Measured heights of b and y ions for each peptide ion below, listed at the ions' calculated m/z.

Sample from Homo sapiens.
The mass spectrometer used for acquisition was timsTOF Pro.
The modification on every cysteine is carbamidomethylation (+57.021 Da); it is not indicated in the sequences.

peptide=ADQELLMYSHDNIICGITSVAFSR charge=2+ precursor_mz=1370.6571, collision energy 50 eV
- 557.257	56 b5
- 579.325	71 y5
- 670.341	100 b6
- 801.381	57 b7
- 937.510	52 y9
- 1303.562	76 b11
- 1437.752	36 y13

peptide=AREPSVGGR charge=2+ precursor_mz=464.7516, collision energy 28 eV
- 289.162	61 y3
- 357.188	29 b3
- 388.230	31 y4
- 475.262	60 y5
- 541.273	100 b5
- 572.315	58 y6
- 640.341	45 b6
- 697.363	14 b7
- 701.358	82 y7
- 754.384	46 b8

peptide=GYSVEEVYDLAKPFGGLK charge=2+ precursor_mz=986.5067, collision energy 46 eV
- 317.218	69 y3
- 618.361	100 y6
- 764.346	49 b7
- 930.577	8 y9
- 1042.436	29 b9
- 1155.521	34 b10
- 1208.667	50 y11
- 1307.736	90 y12
- 1436.778	29 y13
- 1565.821	42 y14

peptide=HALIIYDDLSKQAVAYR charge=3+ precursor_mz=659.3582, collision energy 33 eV
- 435.271	29 b4
- 508.288	48 y4
- 579.325	66 y5
- 707.383	58 y6
- 711.419	36 b6
- 819.946	58 b15++
- 827.944	100 y14++
- 884.486	83 y15++
- 941.473	22 b8
- 1054.557	38 b9
- 1141.589	32 b10
- 1150.621	93 y10
- 1265.648	15 y11
- 1428.712	80 y12